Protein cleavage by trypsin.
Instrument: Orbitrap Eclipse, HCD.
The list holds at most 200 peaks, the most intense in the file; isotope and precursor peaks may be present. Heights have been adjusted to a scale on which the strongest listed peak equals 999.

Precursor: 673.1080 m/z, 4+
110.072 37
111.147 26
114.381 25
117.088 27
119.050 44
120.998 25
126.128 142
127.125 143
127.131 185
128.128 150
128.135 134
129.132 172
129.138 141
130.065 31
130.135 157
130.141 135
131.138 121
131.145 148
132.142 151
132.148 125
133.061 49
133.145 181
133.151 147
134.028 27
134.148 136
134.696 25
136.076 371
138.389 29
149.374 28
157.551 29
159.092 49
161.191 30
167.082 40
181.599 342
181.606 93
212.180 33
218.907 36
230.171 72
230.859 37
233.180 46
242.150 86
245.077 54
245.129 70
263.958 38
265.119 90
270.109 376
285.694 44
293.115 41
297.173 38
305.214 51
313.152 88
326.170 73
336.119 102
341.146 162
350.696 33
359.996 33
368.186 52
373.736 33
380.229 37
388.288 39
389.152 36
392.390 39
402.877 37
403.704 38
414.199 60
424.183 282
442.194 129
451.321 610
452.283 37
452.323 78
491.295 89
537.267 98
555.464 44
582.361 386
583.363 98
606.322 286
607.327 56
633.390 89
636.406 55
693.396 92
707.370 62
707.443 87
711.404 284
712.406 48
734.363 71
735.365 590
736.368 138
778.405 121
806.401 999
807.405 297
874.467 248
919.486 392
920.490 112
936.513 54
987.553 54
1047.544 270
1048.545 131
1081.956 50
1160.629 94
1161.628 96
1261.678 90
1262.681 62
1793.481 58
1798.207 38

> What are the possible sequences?
* (tmtpro)-WDEALQLTPGDATLYEMK(tmtpro) (99%)

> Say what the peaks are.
[(451.321, "y1"), (582.361, "y2"), (711.404, "y3"), (874.467, "y4"), (987.553, "y5"), (491.295, "b1"), (606.322, "b2"), (735.365, "b3"), (806.401, "b4"), (919.486, "b5"), (1047.544, "b6"), (1160.629, "b7"), (1261.678, "b8"), (693.396, "y3-H2O"), (707.370, "a3"), (778.405, "a4"), (242.150, "int LQ"), (245.077, "int DE"), (265.119, "int YE-CO"), (270.109, "int PGD"), (293.115, "int YE"), (341.146, "int PGDA"), (442.194, "int PGDAT"), (136.076, "imm Y"), (159.092, "imm W"), (305.214, "whole tag"), (126.128, "reporter ion"), (127.125, "reporter ion"), (127.131, "reporter ion"), (128.128, "reporter ion"), (128.135, "reporter ion"), (129.132, "reporter ion"), (129.138, "reporter ion"), (130.135, "reporter ion"), (130.141, "reporter ion"), (131.138, "reporter ion"), (131.145, "reporter ion"), (132.142, "reporter ion"), (132.148, "reporter ion"), (133.145, "reporter ion"), (133.151, "reporter ion"), (134.148, "reporter ion"), (452.323, "y1 M+1"), (583.363, "y2 M+1"), (607.327, "b2 M+1"), (712.406, "y3 M+1"), (736.368, "b3 M+1"), (807.405, "b4 M+1"), (920.490, "b5 M+1"), (1048.545, "b6 M+1"), (1161.628, "b7 M+1"), (1262.681, "b8 M+1")]

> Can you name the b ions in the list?
b1, b2, b3, b4, b5, b6, b7 and b8.

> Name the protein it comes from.
Tetratricopeptide repeat protein 33 (Ttc33, Q9D6K7), residues 82 to 99.